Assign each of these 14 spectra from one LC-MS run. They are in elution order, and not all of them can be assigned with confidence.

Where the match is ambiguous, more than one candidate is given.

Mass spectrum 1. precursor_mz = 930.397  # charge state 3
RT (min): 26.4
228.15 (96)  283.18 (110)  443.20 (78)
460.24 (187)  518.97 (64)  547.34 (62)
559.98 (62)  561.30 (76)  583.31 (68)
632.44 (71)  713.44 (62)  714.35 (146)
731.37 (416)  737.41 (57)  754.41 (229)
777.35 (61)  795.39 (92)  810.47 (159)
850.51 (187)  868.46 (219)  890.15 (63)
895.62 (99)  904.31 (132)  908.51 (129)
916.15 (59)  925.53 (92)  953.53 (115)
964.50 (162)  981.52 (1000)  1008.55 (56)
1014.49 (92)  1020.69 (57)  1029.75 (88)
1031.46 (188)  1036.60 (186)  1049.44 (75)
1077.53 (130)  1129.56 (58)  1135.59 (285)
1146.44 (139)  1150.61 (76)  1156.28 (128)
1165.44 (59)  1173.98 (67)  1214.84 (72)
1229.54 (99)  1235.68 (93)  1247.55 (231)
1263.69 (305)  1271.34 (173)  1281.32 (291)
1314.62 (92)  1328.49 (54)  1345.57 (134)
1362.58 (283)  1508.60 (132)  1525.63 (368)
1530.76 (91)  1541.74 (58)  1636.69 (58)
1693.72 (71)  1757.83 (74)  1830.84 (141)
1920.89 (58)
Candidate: INPDRVDGNPGQYDTDYHPSSPDND via the M+1 peak
Est. probability: 0.99
PTMs: none
Observed mass: 2788.169 Da (M+1 peak)
Stretches of unproven order: I1-N2, P3-D7, G8-N9, P10-G11, P19-S20, P22-D23, N24-D25
Labelled peaks: 460.24 = y4; 547.34 = y5; 731.37 = y7; 868.46 = y8; 1031.46 = y9; 1146.44 = y10; 1247.55 = y11; 1362.58 = y12; 1525.63 = y13; 904.31 = y16^2+; 1281.32 = y23^2+; 228.15 = b2; 810.47 = b7; 981.52 = b9; 1135.59 = b11; 1263.69 = b12; 632.44 = b12^2+; 1541.74 = b14; 1757.83 = b16; 1920.89 = b17; 1029.75 = b18^2+; 1271.34 = b23^2+; 443.20 = y4-NH3; 1014.49 = y9-NH3; 1129.56 = y10-NH3; 1229.54 = y11-H2O; 1345.57 = y12-NH3; 1508.60 = y13-NH3; 754.41 = y13-H2O^2+; 1636.69 = y14-NH3; 1693.72 = y15-NH3; 895.62 = y16-H2O^2+; 850.51 = b8-NH3; 964.50 = b9-NH3; 1020.69 = b18-H2O^2+; 1156.28 = b21-H2O^2+; 953.53 = a9; 1235.68 = a12

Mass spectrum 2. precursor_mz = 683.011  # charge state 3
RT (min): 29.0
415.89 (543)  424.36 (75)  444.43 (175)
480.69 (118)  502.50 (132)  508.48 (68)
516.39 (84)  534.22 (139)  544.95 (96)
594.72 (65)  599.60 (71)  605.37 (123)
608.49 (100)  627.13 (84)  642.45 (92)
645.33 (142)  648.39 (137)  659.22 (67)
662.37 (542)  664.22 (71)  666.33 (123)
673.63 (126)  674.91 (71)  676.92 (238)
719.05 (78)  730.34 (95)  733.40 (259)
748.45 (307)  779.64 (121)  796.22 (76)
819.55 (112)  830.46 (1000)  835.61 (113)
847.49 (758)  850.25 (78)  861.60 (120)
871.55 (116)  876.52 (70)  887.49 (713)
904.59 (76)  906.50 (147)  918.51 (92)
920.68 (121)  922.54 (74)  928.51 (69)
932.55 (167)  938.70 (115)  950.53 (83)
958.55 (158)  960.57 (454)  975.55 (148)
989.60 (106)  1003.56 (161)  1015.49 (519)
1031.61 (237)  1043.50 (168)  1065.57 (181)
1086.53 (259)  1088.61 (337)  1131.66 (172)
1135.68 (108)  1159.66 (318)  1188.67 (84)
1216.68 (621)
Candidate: VDRYDVVIAGAGPAGAQC(+57.02)AR via the M+1 peak
Est. probability: 0.99
PTMs: carbamidomethylation on C18
Observed mass: 2046.011 Da (M+1 peak)
Stretches of unproven order: V1-V6, A16-R20
Labelled peaks: 605.37 = y5; 662.37 = y6; 733.40 = y7; 830.46 = y8; 415.89 = y8^2+; 887.49 = y9; 444.43 = y9^2+; 958.55 = y10; 1015.49 = y11; 508.48 = y11^2+; 1086.53 = y12; 748.45 = b6; 847.49 = b7; 424.36 = b7^2+; 960.57 = b8; 1031.61 = b9; 1088.61 = b10; 544.95 = b10^2+; 1159.66 = b11; 1216.68 = b12; 645.33 = y6-NH3; 730.34 = b6-H2O; 648.39 = b13-H2O^2+; 932.55 = a8; 1003.56 = a9; 516.39 = b9^2+ or b4-H2O; 534.22 = y4 or b4; 676.92 = precursor-H2O^3+

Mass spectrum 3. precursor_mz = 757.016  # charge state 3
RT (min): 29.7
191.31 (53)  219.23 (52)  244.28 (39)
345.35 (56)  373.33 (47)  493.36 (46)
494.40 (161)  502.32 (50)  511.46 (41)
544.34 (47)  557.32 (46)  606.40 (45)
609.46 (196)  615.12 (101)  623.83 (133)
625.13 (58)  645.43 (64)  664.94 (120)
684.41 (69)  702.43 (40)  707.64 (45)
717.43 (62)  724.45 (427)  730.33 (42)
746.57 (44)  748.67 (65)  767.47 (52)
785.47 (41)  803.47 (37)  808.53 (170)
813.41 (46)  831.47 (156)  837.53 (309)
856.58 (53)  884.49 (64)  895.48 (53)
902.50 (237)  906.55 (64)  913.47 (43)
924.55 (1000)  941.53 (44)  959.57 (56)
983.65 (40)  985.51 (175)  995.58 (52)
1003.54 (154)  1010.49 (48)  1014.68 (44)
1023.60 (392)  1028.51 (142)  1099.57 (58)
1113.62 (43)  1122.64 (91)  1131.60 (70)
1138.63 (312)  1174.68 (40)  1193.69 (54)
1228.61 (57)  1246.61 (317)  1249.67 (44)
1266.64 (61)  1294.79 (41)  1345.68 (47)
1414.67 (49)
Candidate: FASTHTGEATQN(+0.98)VSLDDYVGR
Est. probability: 0.99
PTMs: deamidation on N12
Observed mass: 2268.026 Da
Stretches of unproven order: F1-A2, S3-H5, Y18-R21
Labelled peaks: 494.40 = y4; 609.46 = y5; 724.45 = y6; 837.53 = y7; 924.55 = y8; 1023.60 = y9; 1138.63 = y10; 1266.64 = y11; 219.23 = b2; 544.34 = b5; 645.43 = b6; 702.43 = b7; 831.47 = b8; 902.50 = b9; 1003.54 = b10; 502.32 = b10^2+; 1131.60 = b11; 1246.61 = b12; 623.83 = b12^2+; 1345.68 = b13; 906.55 = y8-H2O; 1249.67 = y11-NH3; 884.49 = b9-H2O; 985.51 = b10-H2O; 493.36 = b10-H2O^2+; 1113.62 = b11-H2O; 557.32 = b11-H2O^2+; 1228.61 = b12-H2O; 615.12 = b12-H2O^2+; 191.31 = a2; 803.47 = a8

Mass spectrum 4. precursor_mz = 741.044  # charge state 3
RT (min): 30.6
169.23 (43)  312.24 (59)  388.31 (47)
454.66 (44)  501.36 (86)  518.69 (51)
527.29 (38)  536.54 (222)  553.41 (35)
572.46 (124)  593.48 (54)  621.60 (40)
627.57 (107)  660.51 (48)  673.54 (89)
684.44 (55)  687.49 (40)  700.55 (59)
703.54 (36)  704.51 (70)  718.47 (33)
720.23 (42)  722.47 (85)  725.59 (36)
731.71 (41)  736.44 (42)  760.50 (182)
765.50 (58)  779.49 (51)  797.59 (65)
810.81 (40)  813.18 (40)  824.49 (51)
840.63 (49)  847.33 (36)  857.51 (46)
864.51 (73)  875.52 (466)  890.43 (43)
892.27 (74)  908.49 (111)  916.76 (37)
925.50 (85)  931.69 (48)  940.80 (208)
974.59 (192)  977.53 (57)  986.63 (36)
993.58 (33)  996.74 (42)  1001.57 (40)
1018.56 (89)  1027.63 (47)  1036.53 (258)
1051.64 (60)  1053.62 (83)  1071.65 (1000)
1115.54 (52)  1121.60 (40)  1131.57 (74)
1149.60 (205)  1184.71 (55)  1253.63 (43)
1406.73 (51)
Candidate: ATKEYEGEQLPVDSTALAAAR via the M+1 peak
Est. probability: 0.99
PTMs: none
Observed mass: 2220.110 Da (M+1 peak)
Stretches of unproven order: A1-E6, S14-T15, A18-R21
Labelled peaks: 388.31 = y4; 501.36 = y5; 572.46 = y6; 760.50 = y8; 875.52 = y9; 974.59 = y10; 1071.65 = y11; 536.54 = y11^2+; 1184.71 = y12; 722.47 = b6; 779.49 = b7; 908.49 = b8; 1036.53 = b9; 1149.60 = b10; 857.51 = y9-H2O; 1053.62 = y11-H2O; 890.43 = b8-H2O; 1018.56 = b9-H2O; 1131.57 = b10-H2O; 673.54 = y7 or b12^2+

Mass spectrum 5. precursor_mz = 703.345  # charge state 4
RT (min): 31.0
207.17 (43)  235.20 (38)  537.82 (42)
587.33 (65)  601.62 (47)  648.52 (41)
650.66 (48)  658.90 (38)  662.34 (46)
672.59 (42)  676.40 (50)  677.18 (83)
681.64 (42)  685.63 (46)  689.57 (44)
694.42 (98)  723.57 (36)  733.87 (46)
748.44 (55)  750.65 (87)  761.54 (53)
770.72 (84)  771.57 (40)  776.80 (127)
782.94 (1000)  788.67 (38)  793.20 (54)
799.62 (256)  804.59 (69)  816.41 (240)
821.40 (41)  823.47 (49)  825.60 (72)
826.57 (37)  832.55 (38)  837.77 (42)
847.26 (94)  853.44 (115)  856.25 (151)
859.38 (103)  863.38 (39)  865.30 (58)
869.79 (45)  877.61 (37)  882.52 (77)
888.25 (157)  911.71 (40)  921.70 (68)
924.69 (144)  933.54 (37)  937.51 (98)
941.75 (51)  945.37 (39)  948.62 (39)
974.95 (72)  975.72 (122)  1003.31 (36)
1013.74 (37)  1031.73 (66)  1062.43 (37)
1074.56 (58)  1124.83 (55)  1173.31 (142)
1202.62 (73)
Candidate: FSETPGEITHLGPQLGAHNEAVYGER via the M+1 peak
Est. probability: 0.99
PTMs: none
Observed mass: 2809.351 Da (M+1 peak)
Stretches of unproven order: G6-E7, P13-L15, G16-A17, A21-R26
Labelled peaks: 694.42 = y6; 823.47 = y7; 937.51 = y8; 1074.56 = y9; 1202.62 = y11; 770.72 = y14^2+; 799.62 = y15^2+; 856.25 = y16^2+; 924.69 = y17^2+; 974.95 = y18^2+; 1031.73 = y19^2+; 1124.83 = y21^2+; 1173.31 = y22^2+; 816.41 = y23^3+; 888.25 = y25^3+; 235.20 = b2; 748.44 = b7; 804.59 = b15^2+; 676.40 = y6-H2O; 847.26 = y16-H2O^2+; 207.17 = a2; 776.80 = y22-H2O^3+ or y22-NH3^3+; 859.38 = y24^3+ or b17-H2O^2+

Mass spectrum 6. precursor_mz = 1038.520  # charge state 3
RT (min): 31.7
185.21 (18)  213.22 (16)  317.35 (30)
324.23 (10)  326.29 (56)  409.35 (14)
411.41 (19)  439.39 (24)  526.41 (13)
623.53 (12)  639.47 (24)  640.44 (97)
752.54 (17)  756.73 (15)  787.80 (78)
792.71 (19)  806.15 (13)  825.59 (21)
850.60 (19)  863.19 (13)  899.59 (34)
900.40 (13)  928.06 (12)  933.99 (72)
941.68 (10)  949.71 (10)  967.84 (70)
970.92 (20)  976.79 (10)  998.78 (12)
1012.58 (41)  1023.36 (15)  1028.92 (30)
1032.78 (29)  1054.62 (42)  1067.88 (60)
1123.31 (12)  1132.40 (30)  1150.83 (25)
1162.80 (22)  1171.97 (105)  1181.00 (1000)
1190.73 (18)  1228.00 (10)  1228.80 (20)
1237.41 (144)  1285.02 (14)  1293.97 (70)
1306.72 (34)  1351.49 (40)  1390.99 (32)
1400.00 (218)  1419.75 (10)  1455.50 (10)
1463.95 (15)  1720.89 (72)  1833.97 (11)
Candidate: LAEPDLLPEAEHGEVSRVDLVSDHADAAR via the M+2 peak
Est. probability: 0.99
PTMs: none
Observed mass: 3112.538 Da (M+2 peak)
Stretches of unproven order: L1-E3, A10-E11, H12-D19, L20-D23, H24-D26, A27-R29
Labelled peaks: 317.35 = y3; 640.44 = y6; 1054.62 = y10; 967.84 = y18^2+; 1067.88 = y20^2+; 1132.40 = y21^2+; 1181.00 = y22^2+; 787.80 = y22^3+; 1237.41 = y23^2+; 1293.97 = y24^2+; 1351.49 = y25^2+; 1400.00 = y26^2+; 639.47 = b6; 1171.97 = y22-H2O^2+; 1390.99 = y26-H2O^2+; 1150.83 = a11

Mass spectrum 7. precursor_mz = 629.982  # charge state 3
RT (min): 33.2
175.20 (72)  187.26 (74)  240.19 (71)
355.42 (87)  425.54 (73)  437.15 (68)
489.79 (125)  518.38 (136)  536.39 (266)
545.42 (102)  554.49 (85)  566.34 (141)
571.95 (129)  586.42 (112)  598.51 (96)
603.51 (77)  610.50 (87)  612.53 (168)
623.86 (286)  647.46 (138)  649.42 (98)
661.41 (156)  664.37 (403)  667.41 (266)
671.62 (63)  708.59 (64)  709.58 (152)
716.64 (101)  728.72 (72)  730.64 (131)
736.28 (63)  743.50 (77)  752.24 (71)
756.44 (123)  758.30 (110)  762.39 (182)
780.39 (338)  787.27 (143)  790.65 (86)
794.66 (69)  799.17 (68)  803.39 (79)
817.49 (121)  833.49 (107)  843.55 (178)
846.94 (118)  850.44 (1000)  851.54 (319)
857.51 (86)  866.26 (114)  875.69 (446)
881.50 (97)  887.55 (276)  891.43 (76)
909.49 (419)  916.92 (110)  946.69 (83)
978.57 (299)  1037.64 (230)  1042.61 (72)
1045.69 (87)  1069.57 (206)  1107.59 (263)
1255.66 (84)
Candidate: HGLEETIEKWQFVDR via the M+1 peak
Est. probability: 0.90
PTMs: none
Observed mass: 1886.924 Da (M+1 peak)
Stretches of unproven order: L3-E4, T6-I7, F12-D14
Labelled peaks: 175.20 = y1; 536.39 = y4; 664.37 = y5; 850.44 = y6; 978.57 = y7; 489.79 = y7^2+; 1107.59 = y8; 554.49 = y8^2+; 661.41 = y10^2+; 846.94 = y13^2+; 875.69 = y14^2+; 437.15 = b4; 566.34 = b5; 780.39 = b7; 909.49 = b8; 1037.64 = b9; 612.53 = b10^2+; 571.95 = b14^3+; 518.38 = y4-H2O; 647.46 = y5-NH3; 833.49 = y6-NH3; 545.42 = y8-H2O^2+; 649.42 = b6-H2O; 762.39 = b7-H2O; 891.43 = b8-H2O; 603.51 = b10-H2O^2+; 667.41 = b6 or b11-H2O^2+; 790.65 = y12^2+ or b13-H2O^2+; 623.86 = precursor-H2O^3+; 851.54 = y6 13C

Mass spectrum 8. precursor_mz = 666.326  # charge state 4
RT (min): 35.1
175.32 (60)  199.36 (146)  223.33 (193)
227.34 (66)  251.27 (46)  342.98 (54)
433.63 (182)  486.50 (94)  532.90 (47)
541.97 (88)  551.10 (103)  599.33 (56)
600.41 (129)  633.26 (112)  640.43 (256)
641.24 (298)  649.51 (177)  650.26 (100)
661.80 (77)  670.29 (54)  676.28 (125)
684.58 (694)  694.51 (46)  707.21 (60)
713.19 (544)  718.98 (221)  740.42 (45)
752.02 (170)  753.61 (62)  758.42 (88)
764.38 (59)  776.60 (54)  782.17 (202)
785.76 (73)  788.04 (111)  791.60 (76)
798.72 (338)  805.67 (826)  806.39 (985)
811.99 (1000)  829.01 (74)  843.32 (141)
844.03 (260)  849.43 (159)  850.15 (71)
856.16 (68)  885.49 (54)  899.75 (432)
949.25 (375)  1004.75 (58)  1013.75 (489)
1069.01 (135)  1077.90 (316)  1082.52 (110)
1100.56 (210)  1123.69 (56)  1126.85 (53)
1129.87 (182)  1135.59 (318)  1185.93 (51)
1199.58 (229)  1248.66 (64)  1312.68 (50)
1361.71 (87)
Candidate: SYGTVQEVSDVLREEYGEYKPGR via the M+1 peak
Est. probability: 0.99
PTMs: none
Observed mass: 2661.275 Da (M+1 peak)
Stretches of unproven order: S1-Y2, G3-T4, V11-E14, E15-Y16, G17-G22
Labelled peaks: 175.32 = y1; 806.39 = y7; 798.72 = y13^2+; 532.90 = y13^3+; 856.16 = y14^2+; 899.75 = y15^2+; 600.41 = y15^3+; 949.25 = y16^2+; 633.26 = y16^3+; 1013.75 = y17^2+; 676.28 = y17^3+; 1077.90 = y18^2+; 718.98 = y18^3+; 752.02 = y19^3+; 251.27 = b2; 782.17 = b14^2+; 1069.01 = y18-NH3^2+ or y18-H2O^2+; 661.80 = precursor-H2O^4+

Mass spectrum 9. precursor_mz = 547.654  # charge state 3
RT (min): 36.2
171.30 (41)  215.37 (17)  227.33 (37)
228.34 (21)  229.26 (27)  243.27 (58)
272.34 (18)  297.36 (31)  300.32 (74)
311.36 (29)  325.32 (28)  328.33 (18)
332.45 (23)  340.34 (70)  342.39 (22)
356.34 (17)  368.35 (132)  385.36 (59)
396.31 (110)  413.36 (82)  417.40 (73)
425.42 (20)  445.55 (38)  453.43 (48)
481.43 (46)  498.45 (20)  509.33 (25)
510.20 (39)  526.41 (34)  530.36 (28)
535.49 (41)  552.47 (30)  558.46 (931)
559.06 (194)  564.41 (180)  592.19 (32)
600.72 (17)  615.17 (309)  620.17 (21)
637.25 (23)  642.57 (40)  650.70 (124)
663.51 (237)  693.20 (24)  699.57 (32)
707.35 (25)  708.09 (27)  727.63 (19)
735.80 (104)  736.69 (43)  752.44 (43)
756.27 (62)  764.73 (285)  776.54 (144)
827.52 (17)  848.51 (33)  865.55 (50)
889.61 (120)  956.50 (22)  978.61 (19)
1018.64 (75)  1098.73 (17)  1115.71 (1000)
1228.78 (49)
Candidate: LGGNALPELIVFGK(+57.02)R
Est. probability: 0.70
Observed mass: 1639.940 Da
Labelled peaks: 417.40 = y3; 564.41 = y4; 663.51 = y5; 332.45 = y5^2+; 776.54 = y6; 889.61 = y7; 445.55 = y7^2+; 1018.64 = y8; 1115.71 = y9; 558.46 = y9^2+; 1228.78 = y10; 615.17 = y10^2+; 650.70 = y11^2+; 735.80 = y13^2+; 764.73 = y14^2+; 171.30 = b2; 413.36 = b5; 526.41 = b6; 752.44 = b8; 865.55 = b9; 978.61 = b10; 396.31 = b5-NH3; 509.33 = b6-NH3; 848.51 = b9-NH3; 530.36 = b11-H2O^2+

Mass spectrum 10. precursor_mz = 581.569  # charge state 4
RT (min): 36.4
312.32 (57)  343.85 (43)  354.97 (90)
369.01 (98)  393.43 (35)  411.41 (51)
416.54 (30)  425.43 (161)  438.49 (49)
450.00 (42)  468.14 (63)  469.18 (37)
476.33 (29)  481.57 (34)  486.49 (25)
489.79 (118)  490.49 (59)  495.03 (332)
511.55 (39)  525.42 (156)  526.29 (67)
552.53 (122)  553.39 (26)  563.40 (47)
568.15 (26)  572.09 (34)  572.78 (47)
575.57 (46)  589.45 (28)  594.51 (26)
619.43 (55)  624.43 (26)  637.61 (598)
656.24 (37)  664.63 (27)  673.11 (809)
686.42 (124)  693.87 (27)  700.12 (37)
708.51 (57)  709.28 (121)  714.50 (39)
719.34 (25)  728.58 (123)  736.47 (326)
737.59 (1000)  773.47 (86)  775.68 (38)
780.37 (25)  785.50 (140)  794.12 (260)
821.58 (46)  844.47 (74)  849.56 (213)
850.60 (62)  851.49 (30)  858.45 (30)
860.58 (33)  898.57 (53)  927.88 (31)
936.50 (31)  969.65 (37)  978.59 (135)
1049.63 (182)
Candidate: SRPQGPLLEALGDLGVRAESTR via the M+1 peak
Est. probability: 0.99
PTMs: none
Observed mass: 2322.247 Da (M+1 peak)
Stretches of unproven order: S1-L7, L11-G12, L14-R17, A18-R22
Labelled peaks: 563.40 = y5; 495.03 = y9^2+; 552.53 = y10^2+; 637.61 = y12^2+; 673.11 = y13^2+; 737.59 = y14^2+; 794.12 = y15^2+; 736.47 = b7; 369.01 = b7^2+; 849.56 = b8; 978.59 = b9; 489.79 = b9^2+; 1049.63 = b10; 525.42 = b10^2+; 858.45 = y8-NH3; 728.58 = y14-H2O^2+; 425.43 = b8^2+ or y12^3+

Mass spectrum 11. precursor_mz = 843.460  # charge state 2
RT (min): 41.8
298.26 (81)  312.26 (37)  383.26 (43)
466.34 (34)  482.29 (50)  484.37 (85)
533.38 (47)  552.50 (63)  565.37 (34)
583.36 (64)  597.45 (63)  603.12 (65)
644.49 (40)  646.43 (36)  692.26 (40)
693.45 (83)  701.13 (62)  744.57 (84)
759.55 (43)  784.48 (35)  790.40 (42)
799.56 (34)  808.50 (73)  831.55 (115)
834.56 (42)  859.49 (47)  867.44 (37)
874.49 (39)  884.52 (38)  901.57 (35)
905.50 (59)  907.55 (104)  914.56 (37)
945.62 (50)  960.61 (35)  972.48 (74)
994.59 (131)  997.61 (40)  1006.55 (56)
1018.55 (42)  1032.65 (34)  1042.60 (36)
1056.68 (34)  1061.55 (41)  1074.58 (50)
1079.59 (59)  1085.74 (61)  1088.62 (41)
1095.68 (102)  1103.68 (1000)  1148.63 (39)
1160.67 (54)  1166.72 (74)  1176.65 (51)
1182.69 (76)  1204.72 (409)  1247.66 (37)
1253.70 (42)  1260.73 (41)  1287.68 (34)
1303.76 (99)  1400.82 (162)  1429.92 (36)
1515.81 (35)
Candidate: VADPVTPVVDYILER
Est. probability: 0.99
PTMs: none
Observed mass: 1684.905 Da
Stretches of unproven order: V1-A2, Y11-R15
Labelled peaks: 693.45 = y5; 808.50 = y6; 907.55 = y7; 1006.55 = y8; 1103.68 = y9; 552.50 = y9^2+; 1204.72 = y10; 1303.76 = y11; 1400.82 = y12; 701.13 = y12^2+; 1515.81 = y13; 383.26 = b4; 482.29 = b5; 583.36 = b6; 790.40 = y6-H2O; 1085.74 = y9-H2O; 565.37 = b6-H2O; 834.56 = precursor-H2O^2+

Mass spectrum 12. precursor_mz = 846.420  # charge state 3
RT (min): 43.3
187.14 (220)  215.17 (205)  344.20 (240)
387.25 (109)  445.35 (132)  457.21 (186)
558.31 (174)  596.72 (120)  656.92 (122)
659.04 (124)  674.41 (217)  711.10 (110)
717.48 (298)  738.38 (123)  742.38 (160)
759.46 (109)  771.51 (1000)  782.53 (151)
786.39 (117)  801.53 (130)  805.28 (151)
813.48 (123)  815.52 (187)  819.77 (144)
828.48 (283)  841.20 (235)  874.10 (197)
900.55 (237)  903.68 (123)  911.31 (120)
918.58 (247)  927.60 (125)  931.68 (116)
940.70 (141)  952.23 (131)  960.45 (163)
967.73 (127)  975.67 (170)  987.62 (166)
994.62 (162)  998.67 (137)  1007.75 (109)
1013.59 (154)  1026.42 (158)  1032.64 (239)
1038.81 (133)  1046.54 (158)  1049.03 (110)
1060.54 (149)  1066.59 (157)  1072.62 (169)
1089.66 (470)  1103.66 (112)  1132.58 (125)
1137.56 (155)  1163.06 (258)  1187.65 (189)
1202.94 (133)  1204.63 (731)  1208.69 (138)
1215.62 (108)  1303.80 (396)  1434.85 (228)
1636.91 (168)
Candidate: DVEITDVQTTMVDGNFPWTLVR via the M+1 peak
Est. probability: 0.98
PTMs: none
Observed mass: 2536.238 Da (M+1 peak)
Stretches of unproven order: D1-V2, D6-Q8, W18-T19, L20-R22
Labelled peaks: 387.25 = y3; 674.41 = y5; 771.51 = y6; 918.58 = y7; 1032.64 = y8; 1089.66 = y9; 1204.63 = y10; 1303.80 = y11; 1434.85 = y12; 1636.91 = y14; 215.17 = b2; 344.20 = b3; 457.21 = b4; 558.31 = b5; 1072.62 = y9-NH3; 1187.65 = y10-NH3; 759.46 = y13-H2O^2+; 874.10 = y15-H2O^2+; 1215.62 = b11-H2O; 1066.59 = b19-H2O^2+; 187.14 = a2; 900.55 = b8 or y7-H2O

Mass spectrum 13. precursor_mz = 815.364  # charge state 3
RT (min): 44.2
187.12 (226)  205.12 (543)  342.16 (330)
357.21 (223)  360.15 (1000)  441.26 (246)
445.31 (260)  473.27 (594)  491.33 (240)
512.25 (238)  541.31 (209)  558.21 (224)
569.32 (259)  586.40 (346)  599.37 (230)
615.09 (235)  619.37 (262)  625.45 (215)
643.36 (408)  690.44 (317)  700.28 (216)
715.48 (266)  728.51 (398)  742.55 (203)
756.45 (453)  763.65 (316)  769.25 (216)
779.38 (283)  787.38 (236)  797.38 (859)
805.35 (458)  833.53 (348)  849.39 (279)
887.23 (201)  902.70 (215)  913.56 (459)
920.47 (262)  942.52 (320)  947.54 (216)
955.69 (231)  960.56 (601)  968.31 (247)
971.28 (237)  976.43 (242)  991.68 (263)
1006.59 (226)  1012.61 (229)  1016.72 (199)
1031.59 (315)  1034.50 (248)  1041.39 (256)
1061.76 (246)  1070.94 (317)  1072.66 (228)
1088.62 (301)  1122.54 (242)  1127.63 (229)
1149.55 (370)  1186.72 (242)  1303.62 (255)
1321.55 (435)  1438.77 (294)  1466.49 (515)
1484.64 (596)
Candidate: VVYEQADDNDN(+0.98)GYPFDLLGLGE
Est. probability: 0.90
PTMs: deamidation on N11
Observed mass: 2443.070 Da
Stretches of unproven order: V1-E4, N11-G12, P14-L20, G21-E22
Labelled peaks: 205.12 = y2; 960.56 = y9; 491.33 = b4; 619.37 = b5; 690.44 = b6; 805.35 = b7; 920.47 = b8; 1034.50 = b9; 1149.55 = b10; 1321.55 = b12; 1484.64 = b13; 187.12 = y2-H2O; 357.21 = y4-H2O; 942.52 = y9-H2O; 473.27 = b4-H2O; 787.38 = b7-H2O; 913.56 = b16-H2O^2+

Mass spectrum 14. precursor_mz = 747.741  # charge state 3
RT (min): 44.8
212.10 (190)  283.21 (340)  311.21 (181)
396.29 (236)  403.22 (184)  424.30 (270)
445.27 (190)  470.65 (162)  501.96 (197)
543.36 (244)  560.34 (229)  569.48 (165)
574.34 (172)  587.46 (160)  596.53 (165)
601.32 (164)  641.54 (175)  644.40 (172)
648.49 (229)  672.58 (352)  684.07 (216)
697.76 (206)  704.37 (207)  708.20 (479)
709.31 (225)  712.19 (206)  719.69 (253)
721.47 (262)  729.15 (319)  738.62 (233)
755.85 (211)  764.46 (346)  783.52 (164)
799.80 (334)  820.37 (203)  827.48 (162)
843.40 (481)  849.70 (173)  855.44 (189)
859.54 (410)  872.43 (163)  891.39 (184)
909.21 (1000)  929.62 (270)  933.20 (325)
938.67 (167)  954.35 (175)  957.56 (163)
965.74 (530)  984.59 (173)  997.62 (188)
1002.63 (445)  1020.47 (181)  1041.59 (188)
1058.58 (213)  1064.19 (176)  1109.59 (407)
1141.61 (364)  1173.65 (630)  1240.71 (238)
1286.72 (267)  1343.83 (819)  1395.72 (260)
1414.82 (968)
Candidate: GGPVLMSAIAGIDQALWDIKGK via the M+1 peak
Est. probability: 0.99
PTMs: none
Observed mass: 2240.201 Da (M+1 peak)
Stretches of unproven order: G1-P3, Q14-A15, L16-W17, I19-K22
Labelled peaks: 445.27 = y4; 560.34 = y5; 859.54 = y7; 1058.58 = y9; 1173.65 = y10; 587.46 = y10^2+; 1286.72 = y11; 1343.83 = y12; 672.58 = y12^2+; 1414.82 = y13; 708.20 = y13^2+; 764.46 = y14^2+; 799.80 = y15^2+; 843.40 = y16^2+; 909.21 = y17^2+; 965.74 = y18^2+; 212.10 = b3; 311.21 = b4; 424.30 = b5; 543.36 = y5-NH3; 1041.59 = y9-NH3; 283.21 = a4; 396.29 = a5

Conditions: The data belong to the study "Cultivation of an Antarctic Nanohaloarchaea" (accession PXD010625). Experimental condition: run type: fraction series; organism: Candidatus Nanohaloarchaeum antarcticus with Halorubrum lacusprofundi (enrichment co-culture); material: cells (whole cell protein extract); extract: SDS-PAGE gel slice, in-gel trypsin digest; fraction: gel slice 52-95 kDa. Cleaved with trypsin. Spectra from Orbitrap Fusion Lumos. The fragment scans are low resolution (about ±0.5 m/z).